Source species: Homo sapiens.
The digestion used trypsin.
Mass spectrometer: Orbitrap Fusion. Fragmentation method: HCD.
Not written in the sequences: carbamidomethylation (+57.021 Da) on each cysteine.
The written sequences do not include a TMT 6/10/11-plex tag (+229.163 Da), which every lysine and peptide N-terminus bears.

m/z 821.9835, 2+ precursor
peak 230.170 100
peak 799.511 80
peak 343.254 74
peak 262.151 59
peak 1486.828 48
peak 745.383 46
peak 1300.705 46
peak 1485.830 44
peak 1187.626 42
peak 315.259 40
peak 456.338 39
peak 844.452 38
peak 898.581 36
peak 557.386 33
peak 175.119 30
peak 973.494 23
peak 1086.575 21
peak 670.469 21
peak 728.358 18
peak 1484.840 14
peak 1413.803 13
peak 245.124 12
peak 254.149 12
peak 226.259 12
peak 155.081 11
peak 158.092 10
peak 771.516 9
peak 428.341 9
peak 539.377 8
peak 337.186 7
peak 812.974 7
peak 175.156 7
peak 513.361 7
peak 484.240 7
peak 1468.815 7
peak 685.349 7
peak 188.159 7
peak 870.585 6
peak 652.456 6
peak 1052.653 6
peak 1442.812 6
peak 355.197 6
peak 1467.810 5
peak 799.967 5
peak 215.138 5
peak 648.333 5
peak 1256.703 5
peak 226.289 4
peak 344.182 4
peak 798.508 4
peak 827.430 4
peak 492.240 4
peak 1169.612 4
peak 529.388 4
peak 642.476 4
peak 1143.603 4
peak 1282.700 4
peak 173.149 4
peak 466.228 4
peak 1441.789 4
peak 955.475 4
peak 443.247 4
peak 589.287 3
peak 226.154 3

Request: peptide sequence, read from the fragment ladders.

With a charge of 2+, the precursor at m/z 821.9835 amounts to 1641.952 Da as a neutral molecule.

The y series goes from the C-terminus, and its starting value is water plus a proton (19.018):
y1 175.119: +156.101 = R
y2 262.151: +87.032 = S
y4 492.240: +230.089 = a gap consistent with E + T, or M + V
y(n) 648.333: +156.093 = a gap consistent with R, or G + V
y(n) 745.383: +97.050 = P
y(n) 844.452: +99.069 = V
y(n) 973.494: +129.042 = E
y(n) 1086.575: +113.081 = L/I
y(n) 1187.626: +101.051 = T
y(n) 1300.705: +113.079 = L/I
MH+ - last y ion: 342.25 = L/I with the terminal +229.16

b ladder as read from the N-terminus, with a proton (1.007) as the base:
b1 343.254: +342.247 = L/I with the terminal +229.16
b2 456.338: +113.084 = L/I
b3 557.386: +101.048 = T
b4 670.469: +113.083 = L/I
b5 799.511: +129.042 = E
b6 898.581: +99.070 = V
b8 1052.653: +154.072 = a gap consistent with G + P

Given the precursor mass, the b ion at 1052.653 and the y ion at 648.333 break bonds that are 57.02 apart: G
Given the precursor mass, the b ion at 1052.653 and the y ion at 492.240 break bonds that are 99.07 apart: V

These singly charged ions give only part of the sequence: LLTLEVPGV{230.089}SR. L is written for L/I.

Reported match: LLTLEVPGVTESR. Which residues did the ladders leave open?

230.089: TE, 230.090 by calculation
Whole peptide: calculated 1641.950 Da, measured 1641.952.

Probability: 99%
Peak assignments:
- int. PG, 155.081
- y1-NH3, 158.092
- y1, 175.119
- int. LT, 215.138
- whole tag, 230.170
- y2-NH3, 245.124
- int. VPG, 254.149
- y2, 262.151
- a1, 315.259
- b1, 343.254
- int. TLE, 344.182
- int. PGVT, 355.197
- a2, 428.341
- int. TLEV, 443.247
- b2, 456.338
- int. PGVTE, 484.240
- y4, 492.240
- a3, 529.388
- b3-H2O, 539.377
- b3, 557.386
- a4, 642.476
- y6, 648.333
- b4-H2O, 652.456
- b4, 670.469
- y7-NH3, 728.358
- y7, 745.383
- a5, 771.516
- b5, 799.511
- p-H2O++, 812.974
- y8-NH3, 827.430
- y8, 844.452
- a6, 870.585
- b6, 898.581
- y9-H2O, 955.475
- y9, 973.494
- b8, 1052.653
- y10, 1086.575
- y11-H2O, 1169.612
- y11, 1187.626
- y12-H2O, 1282.700
- y12, 1300.705